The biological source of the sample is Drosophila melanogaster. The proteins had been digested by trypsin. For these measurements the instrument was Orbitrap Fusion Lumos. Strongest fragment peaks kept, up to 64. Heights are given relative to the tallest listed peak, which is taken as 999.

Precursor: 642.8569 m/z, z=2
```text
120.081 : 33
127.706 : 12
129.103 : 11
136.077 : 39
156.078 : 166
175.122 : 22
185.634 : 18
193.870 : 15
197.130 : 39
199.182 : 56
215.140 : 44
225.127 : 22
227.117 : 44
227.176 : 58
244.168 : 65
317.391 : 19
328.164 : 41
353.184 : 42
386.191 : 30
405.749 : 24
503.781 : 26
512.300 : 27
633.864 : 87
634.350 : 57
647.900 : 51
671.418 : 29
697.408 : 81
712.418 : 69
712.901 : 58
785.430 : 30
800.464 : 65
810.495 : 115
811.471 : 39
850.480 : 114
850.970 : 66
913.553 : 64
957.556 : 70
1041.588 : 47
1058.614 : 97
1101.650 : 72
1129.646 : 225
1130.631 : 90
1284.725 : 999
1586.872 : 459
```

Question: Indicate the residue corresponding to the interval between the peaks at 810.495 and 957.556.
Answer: For a gap of 147.061, the match is phenylalanine (F), with residue mass 147.068.

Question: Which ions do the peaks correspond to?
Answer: y1 (156.08) | y2 (227.12) | y3 (328.16) | y7 (800.46) | b6 (697.41) | b7 (810.50) | b7++ (405.75) | b8 (957.56) | b9 (1058.61) | b10 (1129.65) | b9-NH3 (1041.59) | a10 (1101.65) | prec-H2O++ (633.86) | prec-NH3++ (634.35) | prec (1284.73) | imm. F (120.08)

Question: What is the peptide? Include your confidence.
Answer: RNDVVILFTAH
Assignment confidence: very high

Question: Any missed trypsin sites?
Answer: 1, after R1.